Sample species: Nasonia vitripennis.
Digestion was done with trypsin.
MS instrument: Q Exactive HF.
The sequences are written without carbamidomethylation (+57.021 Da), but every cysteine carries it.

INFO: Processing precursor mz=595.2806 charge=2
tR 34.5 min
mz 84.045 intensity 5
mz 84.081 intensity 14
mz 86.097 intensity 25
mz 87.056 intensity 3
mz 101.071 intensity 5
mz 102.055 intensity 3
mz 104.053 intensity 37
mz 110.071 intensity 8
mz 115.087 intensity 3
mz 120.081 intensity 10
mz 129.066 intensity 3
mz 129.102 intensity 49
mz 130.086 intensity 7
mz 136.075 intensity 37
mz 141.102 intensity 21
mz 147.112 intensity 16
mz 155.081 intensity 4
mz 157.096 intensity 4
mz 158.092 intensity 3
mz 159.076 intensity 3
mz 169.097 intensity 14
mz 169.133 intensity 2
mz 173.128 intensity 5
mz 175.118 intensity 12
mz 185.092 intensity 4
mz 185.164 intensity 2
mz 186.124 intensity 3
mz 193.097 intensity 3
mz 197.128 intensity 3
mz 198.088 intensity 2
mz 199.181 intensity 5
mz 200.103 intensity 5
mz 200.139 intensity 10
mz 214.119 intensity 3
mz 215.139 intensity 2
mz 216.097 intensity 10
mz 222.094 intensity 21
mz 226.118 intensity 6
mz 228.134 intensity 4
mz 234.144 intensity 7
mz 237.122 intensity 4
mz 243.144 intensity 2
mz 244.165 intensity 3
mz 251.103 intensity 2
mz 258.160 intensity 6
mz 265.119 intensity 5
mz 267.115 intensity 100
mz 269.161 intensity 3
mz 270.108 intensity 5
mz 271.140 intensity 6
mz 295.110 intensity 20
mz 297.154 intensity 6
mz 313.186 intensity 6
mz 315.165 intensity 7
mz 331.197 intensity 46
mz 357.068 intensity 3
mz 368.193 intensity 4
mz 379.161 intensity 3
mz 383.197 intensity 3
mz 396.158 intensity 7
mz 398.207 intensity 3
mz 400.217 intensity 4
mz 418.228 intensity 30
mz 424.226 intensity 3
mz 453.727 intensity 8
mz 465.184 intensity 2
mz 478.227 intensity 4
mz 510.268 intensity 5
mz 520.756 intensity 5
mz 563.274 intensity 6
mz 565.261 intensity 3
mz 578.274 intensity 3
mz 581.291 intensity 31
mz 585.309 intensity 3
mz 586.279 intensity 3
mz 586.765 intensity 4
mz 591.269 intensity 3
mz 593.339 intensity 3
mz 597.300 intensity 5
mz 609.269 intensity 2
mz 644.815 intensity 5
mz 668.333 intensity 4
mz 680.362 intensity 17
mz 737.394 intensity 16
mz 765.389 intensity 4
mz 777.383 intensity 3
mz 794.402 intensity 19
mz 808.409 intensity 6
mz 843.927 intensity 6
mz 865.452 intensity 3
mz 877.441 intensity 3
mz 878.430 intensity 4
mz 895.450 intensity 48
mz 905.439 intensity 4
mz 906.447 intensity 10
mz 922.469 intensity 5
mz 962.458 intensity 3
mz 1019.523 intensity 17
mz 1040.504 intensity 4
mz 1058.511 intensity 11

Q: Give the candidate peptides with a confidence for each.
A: MYTNVYSPSK
Conf.: near certain, 99%

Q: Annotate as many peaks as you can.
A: 147.11 y1, 234.14 y2, 331.20 y3, 418.23 y4, 581.29 y5, 680.36 y6, 794.40 y7, 895.45 y8, 1058.51 y9, 295.11 b2, 396.16 b3, 609.27 b5, 129.10 y1-H2O, 130.09 y1-NH3, 313.19 y3-H2O, 400.22 y4-H2O, 777.38 y7-NH3, 877.44 y8-H2O, 878.43 y8-NH3, 1040.50 y9-H2O, 520.76 y9-H2O++, 267.12 a2, 586.28 parent-H2O++, 586.77 parent-NH3++, 157.10 internal-SP-CO, 185.09 internal-SP, 186.12 internal-NV-CO, 198.09 internal-TN-H2O, 214.12 internal-NV, 216.10 internal-TN, 237.12 internal-YT-CO, 251.10 internal-YS, 265.12 internal-YT, 297.15 internal-TNV-H2O, 315.17 internal-TNV, 379.16 internal-YTN, 478.23 internal-YTNV, 84.08 imm K-NH3, 87.06 imm N, 104.05 imm M, 136.08 imm Y